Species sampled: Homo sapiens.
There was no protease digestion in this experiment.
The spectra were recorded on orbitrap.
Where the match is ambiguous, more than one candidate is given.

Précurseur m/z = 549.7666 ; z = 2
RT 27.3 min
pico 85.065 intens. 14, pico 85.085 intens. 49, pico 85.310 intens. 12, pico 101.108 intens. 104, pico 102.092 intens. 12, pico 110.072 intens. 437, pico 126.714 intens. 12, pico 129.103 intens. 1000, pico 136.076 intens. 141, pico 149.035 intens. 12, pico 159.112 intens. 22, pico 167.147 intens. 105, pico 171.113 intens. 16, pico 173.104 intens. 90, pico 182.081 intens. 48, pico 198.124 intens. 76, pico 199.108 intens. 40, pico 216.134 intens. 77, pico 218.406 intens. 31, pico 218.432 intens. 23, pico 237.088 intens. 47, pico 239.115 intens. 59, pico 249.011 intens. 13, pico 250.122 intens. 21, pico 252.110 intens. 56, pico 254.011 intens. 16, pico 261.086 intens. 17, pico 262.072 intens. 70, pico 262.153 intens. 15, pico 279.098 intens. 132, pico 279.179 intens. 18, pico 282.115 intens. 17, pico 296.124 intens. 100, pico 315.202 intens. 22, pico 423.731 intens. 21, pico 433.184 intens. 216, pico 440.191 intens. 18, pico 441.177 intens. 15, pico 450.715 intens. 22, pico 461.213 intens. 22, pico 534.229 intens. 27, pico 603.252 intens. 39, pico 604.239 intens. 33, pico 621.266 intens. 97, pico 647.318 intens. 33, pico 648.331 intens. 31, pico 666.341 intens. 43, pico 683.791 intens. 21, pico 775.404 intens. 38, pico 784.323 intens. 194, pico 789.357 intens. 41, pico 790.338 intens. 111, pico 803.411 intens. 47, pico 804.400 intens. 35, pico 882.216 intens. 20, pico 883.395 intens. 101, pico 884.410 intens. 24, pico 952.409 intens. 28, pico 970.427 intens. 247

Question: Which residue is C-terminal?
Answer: Y (tyrosine).

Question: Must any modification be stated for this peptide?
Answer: Negative.

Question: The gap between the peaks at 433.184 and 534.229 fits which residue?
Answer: Measured gap 101.045 versus residue mass 101.048: a match to threonine (T).

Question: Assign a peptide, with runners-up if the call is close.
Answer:
* KSVYSTHNY | 99%

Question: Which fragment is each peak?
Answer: 182.081 -> y1 | 296.124 -> y2 | 433.184 -> y3 | 534.229 -> y4 | 621.266 -> y5 | 784.323 -> y6 | 883.395 -> y7 | 970.427 -> y8 | 216.134 -> b2 | 315.202 -> b3 | 666.341 -> b6 | 803.411 -> b7 | 279.098 -> y2-NH3 | 603.252 -> y5-H2O | 604.239 -> y5-NH3 | 952.409 -> y8-H2O | 198.124 -> b2-H2O | 199.108 -> b2-NH3 | 648.331 -> b6-H2O | 450.715 -> b8-NH3++ | 101.108 -> a1 | 775.404 -> a7 | 239.115 -> TH internal | 252.110 -> HN internal | 440.191 -> STHN internal | 110.072 -> H immonium | 136.076 -> Y immonium